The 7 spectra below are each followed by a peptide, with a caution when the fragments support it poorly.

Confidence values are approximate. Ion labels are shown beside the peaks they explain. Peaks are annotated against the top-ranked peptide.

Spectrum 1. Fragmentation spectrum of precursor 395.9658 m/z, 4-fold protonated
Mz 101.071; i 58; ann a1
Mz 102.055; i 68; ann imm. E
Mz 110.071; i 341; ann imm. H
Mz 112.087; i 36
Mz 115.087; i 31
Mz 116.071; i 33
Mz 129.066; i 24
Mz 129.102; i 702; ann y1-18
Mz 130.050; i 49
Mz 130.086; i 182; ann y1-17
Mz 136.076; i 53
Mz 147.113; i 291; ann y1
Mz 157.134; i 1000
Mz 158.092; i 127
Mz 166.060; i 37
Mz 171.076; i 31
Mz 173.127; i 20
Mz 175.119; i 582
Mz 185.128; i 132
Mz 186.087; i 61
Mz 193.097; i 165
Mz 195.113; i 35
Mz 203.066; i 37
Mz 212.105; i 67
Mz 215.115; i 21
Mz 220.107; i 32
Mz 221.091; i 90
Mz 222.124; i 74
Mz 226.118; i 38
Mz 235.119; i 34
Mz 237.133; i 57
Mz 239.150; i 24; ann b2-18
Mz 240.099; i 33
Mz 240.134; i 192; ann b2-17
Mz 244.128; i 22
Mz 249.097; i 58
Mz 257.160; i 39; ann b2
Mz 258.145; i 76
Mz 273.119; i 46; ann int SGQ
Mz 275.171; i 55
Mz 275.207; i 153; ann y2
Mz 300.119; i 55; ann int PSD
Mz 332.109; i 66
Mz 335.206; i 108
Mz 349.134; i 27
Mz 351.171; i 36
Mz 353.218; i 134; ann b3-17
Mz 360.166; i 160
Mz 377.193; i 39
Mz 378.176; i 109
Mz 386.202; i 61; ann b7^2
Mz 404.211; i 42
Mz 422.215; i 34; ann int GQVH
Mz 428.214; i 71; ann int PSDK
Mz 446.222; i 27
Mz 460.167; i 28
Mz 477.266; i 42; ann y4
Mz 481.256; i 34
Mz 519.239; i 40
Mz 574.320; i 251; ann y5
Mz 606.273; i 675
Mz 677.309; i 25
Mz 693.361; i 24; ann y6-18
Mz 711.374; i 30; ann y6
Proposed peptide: QKLESGQVHPSDKK
Reliability: 99%
Intensity explained: 38%
Backbone bonds with an ion: 7 of 13
Protein: tRNA-2-methylthio-N(6)-dimethylallyladenosine synthase (miaB, O31778)
Protein positions: 5-18

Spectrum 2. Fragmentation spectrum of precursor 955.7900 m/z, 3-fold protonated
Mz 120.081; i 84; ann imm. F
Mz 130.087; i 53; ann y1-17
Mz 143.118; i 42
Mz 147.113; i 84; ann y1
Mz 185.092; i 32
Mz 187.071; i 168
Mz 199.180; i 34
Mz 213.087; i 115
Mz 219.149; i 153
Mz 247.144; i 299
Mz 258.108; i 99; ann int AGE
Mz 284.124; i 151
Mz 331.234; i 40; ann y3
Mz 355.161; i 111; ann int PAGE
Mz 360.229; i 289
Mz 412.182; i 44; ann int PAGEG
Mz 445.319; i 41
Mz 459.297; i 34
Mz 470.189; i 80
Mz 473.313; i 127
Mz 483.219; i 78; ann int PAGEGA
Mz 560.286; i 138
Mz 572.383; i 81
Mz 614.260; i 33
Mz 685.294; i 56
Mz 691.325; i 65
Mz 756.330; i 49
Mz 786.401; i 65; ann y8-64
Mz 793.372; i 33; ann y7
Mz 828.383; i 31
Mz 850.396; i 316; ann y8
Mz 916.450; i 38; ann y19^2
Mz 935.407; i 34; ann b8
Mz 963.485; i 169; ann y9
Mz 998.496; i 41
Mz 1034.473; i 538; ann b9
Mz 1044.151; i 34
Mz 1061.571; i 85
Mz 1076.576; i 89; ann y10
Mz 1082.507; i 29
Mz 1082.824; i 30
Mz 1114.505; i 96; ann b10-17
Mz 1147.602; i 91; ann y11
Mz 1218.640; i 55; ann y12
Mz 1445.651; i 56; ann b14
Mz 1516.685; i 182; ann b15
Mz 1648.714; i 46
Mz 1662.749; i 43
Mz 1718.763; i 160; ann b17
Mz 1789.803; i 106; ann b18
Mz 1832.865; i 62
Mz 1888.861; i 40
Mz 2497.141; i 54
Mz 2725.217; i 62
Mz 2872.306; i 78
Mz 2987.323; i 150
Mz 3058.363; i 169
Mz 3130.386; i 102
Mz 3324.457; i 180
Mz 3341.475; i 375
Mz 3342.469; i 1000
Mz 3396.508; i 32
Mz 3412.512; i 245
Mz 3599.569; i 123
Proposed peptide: RGEFMNEAVPAGEGAMAAILGM(+15.99)DAEALK
Reliability: 90%
Intensity explained: 34%
Backbone bonds with an ion: 12 of 27
Protein: Malonyl CoA-acyl carrier protein transacylase (fabD, P71019)
Protein positions: 116-143

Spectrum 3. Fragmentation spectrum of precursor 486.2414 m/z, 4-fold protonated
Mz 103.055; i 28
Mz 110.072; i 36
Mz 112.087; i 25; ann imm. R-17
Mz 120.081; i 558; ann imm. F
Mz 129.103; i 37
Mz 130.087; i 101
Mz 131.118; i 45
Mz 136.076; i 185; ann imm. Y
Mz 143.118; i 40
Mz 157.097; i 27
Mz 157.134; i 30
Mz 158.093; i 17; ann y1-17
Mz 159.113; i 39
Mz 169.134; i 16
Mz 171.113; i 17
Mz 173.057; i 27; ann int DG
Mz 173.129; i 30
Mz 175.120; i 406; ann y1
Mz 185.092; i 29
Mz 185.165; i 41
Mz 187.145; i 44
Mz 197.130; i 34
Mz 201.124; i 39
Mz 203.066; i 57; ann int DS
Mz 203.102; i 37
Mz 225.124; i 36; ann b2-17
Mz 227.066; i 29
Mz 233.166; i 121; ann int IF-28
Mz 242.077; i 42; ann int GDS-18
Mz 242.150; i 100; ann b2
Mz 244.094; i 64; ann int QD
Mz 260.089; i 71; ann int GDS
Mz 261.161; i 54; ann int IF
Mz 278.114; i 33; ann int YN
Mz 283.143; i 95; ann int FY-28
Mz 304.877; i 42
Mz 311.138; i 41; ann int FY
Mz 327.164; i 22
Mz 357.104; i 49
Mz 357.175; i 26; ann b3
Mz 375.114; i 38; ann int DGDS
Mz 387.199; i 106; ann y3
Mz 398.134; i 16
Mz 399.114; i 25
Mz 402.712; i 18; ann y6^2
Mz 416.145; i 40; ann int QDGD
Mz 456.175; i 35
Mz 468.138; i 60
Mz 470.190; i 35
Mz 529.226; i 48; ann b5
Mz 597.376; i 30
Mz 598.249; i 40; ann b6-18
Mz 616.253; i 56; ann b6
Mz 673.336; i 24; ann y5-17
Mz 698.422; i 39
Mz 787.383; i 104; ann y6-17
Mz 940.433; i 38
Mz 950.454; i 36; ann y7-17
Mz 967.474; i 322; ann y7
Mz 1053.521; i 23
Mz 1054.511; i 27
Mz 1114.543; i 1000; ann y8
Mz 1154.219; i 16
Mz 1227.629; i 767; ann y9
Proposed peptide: IQDGDSVIFYNFRPDR
Reliability: 99%
Intensity explained: 80%
Backbone bonds with an ion: 10 of 15
Protein: 2,3-bisphosphoglycerate-independent phosphoglycerate mutase (gpmI, P39773)
Protein positions: 249-264

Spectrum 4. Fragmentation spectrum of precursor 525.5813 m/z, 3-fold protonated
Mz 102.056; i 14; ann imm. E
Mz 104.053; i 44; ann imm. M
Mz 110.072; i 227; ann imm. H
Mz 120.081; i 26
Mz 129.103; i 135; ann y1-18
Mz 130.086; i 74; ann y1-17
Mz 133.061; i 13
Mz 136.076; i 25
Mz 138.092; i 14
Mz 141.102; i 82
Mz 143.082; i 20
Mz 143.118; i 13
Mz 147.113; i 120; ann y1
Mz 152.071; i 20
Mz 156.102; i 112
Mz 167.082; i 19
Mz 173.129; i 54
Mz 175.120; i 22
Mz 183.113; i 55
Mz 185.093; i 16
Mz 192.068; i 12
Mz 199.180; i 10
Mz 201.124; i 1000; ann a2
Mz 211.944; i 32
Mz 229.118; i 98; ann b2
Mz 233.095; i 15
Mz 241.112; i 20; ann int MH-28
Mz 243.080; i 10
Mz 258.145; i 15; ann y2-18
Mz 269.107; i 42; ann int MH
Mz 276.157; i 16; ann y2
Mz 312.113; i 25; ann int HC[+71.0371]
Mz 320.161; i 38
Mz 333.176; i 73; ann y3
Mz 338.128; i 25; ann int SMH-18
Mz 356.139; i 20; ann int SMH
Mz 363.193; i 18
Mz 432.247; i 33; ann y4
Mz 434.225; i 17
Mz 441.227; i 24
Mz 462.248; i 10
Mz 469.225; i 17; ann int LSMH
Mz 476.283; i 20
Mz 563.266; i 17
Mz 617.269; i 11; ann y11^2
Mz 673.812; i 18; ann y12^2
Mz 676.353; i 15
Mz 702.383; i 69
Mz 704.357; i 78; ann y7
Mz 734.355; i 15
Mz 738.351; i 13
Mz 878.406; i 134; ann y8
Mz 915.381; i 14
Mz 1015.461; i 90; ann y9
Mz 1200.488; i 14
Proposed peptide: DILSMHC[+71.0371]SANVGEK
Reliability: 90%
Protein: Phosphoenolpyruvate carboxykinase (ATP) (pckA, P54418)
Protein positions: 212-225

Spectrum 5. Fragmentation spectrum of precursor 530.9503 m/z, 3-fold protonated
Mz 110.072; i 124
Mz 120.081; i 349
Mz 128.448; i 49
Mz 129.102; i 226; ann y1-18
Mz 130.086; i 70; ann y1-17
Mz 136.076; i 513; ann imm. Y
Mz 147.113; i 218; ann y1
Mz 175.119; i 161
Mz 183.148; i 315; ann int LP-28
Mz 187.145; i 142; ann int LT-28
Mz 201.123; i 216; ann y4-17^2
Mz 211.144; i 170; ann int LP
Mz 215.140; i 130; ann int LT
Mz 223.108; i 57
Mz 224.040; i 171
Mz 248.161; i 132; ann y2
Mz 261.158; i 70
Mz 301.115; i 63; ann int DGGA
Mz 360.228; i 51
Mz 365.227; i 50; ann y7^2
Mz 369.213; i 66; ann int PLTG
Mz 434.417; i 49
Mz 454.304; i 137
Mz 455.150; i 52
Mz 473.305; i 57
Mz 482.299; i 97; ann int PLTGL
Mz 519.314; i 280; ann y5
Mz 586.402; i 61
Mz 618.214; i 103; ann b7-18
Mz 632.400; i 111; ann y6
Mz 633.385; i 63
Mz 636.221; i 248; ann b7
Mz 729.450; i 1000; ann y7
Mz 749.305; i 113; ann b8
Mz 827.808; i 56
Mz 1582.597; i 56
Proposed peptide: YGDGGADLLPLTGLTK
Reliability: 90%
Intensity explained: 73%
Backbone bonds with an ion: 7 of 15
Protein: NH(3)-dependent NAD(+) synthetase (nadE, P08164)
Protein positions: 172-187

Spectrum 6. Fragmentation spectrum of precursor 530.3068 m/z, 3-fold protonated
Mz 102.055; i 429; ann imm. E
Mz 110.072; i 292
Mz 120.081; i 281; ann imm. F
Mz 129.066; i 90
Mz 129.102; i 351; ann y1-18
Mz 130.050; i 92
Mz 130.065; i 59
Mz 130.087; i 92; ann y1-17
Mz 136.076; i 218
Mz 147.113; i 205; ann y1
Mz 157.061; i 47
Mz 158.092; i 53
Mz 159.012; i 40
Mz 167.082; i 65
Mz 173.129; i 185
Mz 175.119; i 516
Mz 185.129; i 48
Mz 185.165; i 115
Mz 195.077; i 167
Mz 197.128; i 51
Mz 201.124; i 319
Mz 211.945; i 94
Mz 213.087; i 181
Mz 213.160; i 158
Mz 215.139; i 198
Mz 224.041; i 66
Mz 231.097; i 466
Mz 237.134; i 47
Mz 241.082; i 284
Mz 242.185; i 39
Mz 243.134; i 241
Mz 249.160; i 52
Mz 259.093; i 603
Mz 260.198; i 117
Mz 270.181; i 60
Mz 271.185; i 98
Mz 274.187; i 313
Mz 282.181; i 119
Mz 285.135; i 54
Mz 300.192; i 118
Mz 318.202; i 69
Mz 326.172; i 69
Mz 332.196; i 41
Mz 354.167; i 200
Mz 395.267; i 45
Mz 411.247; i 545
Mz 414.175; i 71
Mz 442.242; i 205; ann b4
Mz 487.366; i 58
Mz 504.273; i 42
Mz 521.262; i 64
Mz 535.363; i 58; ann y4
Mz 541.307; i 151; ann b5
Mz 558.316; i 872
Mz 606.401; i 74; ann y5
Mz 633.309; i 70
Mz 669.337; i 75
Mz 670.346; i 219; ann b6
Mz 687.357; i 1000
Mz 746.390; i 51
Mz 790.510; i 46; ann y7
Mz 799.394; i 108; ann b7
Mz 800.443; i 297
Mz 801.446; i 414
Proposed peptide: RVADVEEALAFIKK
Reliability: 90%
Intensity explained: 19%
Backbone bonds with an ion: 7 of 13
Protein: Uncharacterized protein YcdB (ycdB, O34621)
Protein positions: 161-174

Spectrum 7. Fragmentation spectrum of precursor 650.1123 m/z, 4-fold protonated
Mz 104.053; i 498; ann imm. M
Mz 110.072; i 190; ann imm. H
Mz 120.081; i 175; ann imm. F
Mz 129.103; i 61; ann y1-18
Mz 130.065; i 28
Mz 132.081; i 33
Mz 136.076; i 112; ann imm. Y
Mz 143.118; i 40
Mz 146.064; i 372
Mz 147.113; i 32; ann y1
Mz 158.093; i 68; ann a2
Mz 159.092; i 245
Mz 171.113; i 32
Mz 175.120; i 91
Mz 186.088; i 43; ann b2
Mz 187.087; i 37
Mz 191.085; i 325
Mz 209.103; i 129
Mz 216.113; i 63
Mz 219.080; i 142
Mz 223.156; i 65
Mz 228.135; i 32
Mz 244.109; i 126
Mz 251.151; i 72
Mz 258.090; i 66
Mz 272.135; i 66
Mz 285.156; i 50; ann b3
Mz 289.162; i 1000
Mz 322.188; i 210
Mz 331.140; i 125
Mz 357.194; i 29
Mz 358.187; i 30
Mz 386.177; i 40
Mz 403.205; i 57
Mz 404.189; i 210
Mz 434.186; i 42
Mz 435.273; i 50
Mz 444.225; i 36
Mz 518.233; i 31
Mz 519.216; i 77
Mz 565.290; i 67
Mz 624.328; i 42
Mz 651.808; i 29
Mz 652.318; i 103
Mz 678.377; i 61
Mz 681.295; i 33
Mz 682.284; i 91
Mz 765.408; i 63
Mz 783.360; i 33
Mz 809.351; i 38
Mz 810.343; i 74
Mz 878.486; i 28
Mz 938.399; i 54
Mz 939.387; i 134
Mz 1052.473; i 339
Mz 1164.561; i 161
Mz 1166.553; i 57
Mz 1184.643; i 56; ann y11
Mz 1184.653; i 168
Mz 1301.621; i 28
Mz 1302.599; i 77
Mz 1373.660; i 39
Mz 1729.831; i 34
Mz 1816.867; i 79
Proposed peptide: NAVLAMNFIGIGLVPDGGGHYLLKK
Reliability: 60%

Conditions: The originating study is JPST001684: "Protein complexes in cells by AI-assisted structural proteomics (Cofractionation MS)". Source organism: Bacillus subtilis subsp. subtilis str. 168. The proteins were cleaved with trypsin. Measured on Q Exactive.